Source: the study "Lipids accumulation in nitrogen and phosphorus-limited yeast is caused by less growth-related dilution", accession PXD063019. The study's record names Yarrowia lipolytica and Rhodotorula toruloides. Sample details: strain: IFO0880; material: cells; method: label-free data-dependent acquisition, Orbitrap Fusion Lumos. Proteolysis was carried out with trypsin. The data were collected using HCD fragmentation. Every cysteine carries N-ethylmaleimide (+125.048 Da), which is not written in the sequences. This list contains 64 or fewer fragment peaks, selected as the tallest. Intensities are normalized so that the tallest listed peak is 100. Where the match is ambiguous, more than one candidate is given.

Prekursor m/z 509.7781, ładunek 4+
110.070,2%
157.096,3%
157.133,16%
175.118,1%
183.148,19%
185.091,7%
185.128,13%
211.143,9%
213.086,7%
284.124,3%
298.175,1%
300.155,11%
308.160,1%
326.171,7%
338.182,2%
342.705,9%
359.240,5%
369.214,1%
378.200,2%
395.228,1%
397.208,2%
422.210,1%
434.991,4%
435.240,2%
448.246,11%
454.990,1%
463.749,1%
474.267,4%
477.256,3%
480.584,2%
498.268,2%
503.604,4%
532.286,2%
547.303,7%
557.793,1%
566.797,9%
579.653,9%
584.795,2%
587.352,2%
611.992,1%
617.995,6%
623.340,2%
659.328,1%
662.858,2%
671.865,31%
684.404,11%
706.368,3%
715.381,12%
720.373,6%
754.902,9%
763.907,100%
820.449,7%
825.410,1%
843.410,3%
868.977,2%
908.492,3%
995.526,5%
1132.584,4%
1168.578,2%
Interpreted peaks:
- y1, 175.118
- y3, 359.240
- y4, 474.267
- y5, 587.352
- y6, 684.404
- y6^2, 342.705
- y8, 908.492
- y9, 995.526
- y9^2, 498.268
- y10, 1132.584
- y10^2, 566.797
- y10^3, 378.200
- y11^2, 623.340
- y12^2, 671.865
- y12^3, 448.246
- y13^2, 715.381
- y13^3, 477.256
- y14^2, 763.907
- y15^2, 820.449
- y15^3, 547.303
- y16^2, 868.977
- y16^3, 579.653
- y16^4, 434.991
- y17^3, 617.995
- y17^4, 463.749
- b2, 185.128
- b3, 300.155
- b4, 397.208
- y10-H2O^2, 557.793
- y12-H2O^2, 662.858
- y14-H2O^2, 754.902
- a2, 157.133
- a4, 369.214
- PS-CO internal, 157.096
- PL-CO internal, 183.148
- PS internal, 185.091
- PL internal, 211.143
- DP internal, 213.086
- ADP internal, 284.124
- LPS internal, 298.175
- DPL internal, 326.171
- LHS internal, 338.182
- PLPS internal, 395.228
- PSPLH internal, 532.286
- PLHSSH internal, 659.328
- Imm-H, 110.070
- y16^4 isotope, 435.240
Top hit: LADPLPSPLHSSHPIDIAR
Est. probability: 0.50
Other candidates: LADPLPSPLHSSHPIDLAR (confidence 0.50)
The I/L forms fit the peaks equally well.
Precursor neutral mass: 2035.083 Da